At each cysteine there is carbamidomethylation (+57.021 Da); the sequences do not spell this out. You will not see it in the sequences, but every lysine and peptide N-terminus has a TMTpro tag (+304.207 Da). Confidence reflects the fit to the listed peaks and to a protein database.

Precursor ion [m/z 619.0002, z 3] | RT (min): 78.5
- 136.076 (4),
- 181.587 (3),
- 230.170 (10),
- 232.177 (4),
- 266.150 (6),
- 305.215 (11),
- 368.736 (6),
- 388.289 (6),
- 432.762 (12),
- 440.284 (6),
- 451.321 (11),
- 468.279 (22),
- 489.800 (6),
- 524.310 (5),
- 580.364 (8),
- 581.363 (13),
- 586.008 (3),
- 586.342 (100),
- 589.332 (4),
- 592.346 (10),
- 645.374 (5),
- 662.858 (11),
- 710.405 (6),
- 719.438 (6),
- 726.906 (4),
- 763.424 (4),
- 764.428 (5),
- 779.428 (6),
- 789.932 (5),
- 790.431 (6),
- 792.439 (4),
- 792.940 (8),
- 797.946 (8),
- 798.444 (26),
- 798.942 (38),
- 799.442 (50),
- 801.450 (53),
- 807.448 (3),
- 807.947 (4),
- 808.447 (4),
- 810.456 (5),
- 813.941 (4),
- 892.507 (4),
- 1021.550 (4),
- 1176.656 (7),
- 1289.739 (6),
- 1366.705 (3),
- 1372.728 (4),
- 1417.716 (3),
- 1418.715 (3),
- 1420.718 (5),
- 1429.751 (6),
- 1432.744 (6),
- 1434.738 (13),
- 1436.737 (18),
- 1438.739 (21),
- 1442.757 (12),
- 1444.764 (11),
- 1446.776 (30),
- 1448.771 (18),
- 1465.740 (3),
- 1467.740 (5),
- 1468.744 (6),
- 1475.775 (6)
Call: YIES[Phospho]LEREK
Conf.: 99%
Mods: phosphorylation on S4; Formula: C67[13C]14H134N15[15N]4O27P; Monoisotopic mass: 1853.9785 Da; Bonds covered: 7 of 8; Species: Plasmodium falciparum; Neutral mass: 1853.979 Da
Labelled peaks: 451.321 is y1 +K, 580.364 is y2 +E, 368.736 is y3++ +R, 489.800 is y5++ +LE, 468.279 is b1 +Y, 581.363 is b2 +I, 710.405 is b3 +E, 719.438 is y3-NH3, 524.310 is y6-H3PO4++, 1176.656 is y7-H3PO4, 1289.739 is y8-H3PO4, 645.374 is y8-H3PO4++, 779.428 is b4-H3PO4, 892.507 is b5-H3PO4, 1021.550 is b6-H3PO4, 589.332 is b7-H3PO4++, 440.284 is a1, 586.342 is precursor-H3PO4+++, 136.076 is immonium Y, 305.215 is intact tag

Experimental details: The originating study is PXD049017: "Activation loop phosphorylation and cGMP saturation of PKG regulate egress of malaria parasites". Organism(s): Plasmodium falciparum 3D7. Recorded for this sample: strain: 3D7; material: schizonts; treatment: compound 2 for 2 h then washout for 15 min; extract: phosphopeptides (SMOAC TiO2 and Fe-NTA), high pH reversed-phase fraction; tmt mix: PKG-GFP control, pkg T695A and pkg T695E lines (rapamycin treated), 3 biological x 2 technical replicates; fraction: 4. For digestion, trypsin was used. Instrument: Orbitrap Eclipse; fragmentation: HCD.